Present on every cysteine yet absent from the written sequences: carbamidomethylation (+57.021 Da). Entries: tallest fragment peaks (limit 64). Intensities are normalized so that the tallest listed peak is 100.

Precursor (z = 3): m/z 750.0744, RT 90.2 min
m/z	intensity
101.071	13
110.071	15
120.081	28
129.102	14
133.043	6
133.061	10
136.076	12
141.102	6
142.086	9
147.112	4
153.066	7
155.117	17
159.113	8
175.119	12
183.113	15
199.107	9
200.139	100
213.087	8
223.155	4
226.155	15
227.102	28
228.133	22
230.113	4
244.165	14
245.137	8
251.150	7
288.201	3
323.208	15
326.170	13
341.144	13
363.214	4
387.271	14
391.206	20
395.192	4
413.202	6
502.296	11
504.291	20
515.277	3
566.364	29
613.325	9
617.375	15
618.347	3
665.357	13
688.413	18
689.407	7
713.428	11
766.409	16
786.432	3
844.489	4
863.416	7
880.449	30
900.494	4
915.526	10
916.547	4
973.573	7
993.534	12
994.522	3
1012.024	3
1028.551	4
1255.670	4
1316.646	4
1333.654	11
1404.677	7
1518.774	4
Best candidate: NLPGVHILAPDQLNTYDVLR (near certain, 99%)
PTMs: none
Calculated mass: 2247.2012 Da
Explained intensity: 54%
Cleavages seen: 12 of 19
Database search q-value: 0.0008
Order taken from the database: N1-L2, P3-H6, P10-Q12
Explained peaks:
| m/z | ion |
|---|---|
| 101.071 | imm Q |
| 110.071 | imm H |
| 136.076 | imm Y |
| 175.119 | y1 |
| 200.139 | a2 |
| 213.087 | int. PD |
| 223.155 | int. HI-CO |
| 228.133 | b2 |
| 251.150 | int. HI |
| 288.201 | y2 |
| 341.144 | int. PDQ |
| 387.271 | y3 |
| 391.206 | int. PGVH |
| 502.296 | y4 |
| 504.291 | int. PGVHI |
| 617.375 | int. PGVHIL |
| 618.347 | b6 |
| 665.357 | y5 |
| 766.409 | y6 |
| 844.489 | b8 |
| 863.416 | y7-NH3 |
| 880.449 | y7 |
| 915.526 | b9 |
| 993.534 | y8 |
| 1028.551 | b19-H2O(2+) |
| 1255.670 | b12 |
| 1316.646 | y11-NH3 |
| 1333.654 | y11 |
| 1404.677 | y12 |

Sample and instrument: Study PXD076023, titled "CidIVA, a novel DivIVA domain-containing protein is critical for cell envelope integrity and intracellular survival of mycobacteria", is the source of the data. Sample conditions: organism: Mycobacterium smegmatis; material: cell lysate immunoprecipitate; treatment: anti-FLAG pull-down; time: 12 h growth. The sample was digested using trypsin. The instrument was orbitrap, and the fragmentation method was HCD.